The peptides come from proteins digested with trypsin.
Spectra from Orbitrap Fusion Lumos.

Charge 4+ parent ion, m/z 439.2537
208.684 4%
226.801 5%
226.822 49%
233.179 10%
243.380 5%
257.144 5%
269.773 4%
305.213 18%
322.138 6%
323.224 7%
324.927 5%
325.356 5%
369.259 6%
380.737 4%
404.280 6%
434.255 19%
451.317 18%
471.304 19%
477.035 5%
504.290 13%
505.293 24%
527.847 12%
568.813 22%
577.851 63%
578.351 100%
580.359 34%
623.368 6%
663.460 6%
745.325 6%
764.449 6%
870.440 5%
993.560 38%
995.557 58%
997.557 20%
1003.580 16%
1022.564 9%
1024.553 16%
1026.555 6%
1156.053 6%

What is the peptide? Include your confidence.
1) (+304.21)-EALELRDGDK(+304.21) - secure, 99%

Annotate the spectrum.
y(1) at 451.317; y(3) at 623.368; y(6)(2+) at 504.290; y(7)(2+) at 568.813; b(1) at 434.255; b(2) at 505.293; whole tag at 305.213

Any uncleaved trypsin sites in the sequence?
1 in total, after R6.

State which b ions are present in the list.
b1 and b2.

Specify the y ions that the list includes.
y1, y3, y6 and y7.